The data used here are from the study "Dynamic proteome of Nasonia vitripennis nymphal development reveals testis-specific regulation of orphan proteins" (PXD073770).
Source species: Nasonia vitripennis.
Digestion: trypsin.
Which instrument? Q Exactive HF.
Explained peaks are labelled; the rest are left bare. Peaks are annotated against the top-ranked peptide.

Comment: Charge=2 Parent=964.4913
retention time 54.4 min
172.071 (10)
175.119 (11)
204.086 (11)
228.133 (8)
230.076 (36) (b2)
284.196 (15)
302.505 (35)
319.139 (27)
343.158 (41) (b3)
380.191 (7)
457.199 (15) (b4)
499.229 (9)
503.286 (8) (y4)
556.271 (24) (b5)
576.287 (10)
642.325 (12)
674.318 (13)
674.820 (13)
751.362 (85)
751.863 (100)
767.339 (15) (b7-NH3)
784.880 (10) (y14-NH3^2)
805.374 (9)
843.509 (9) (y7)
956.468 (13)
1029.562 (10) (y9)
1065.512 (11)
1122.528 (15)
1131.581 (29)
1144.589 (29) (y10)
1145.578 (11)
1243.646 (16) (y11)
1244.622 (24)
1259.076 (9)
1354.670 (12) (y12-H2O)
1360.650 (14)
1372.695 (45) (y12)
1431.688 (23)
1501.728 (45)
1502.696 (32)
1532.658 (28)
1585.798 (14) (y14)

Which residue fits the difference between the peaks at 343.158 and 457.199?
The separation is 114.041, consistent with asparagine (N) at residue mass 114.043.

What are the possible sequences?
NDINVEVDADLNLNNKK
Assignment confidence: 99%

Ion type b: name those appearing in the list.
b2, b3, b4 and b5.

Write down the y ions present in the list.
y4, y7, y9, y10, y11, y12 and y14.

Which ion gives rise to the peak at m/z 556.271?
m/z 556.271, ion b5, the first 5 residues (NDINV), charge 1+.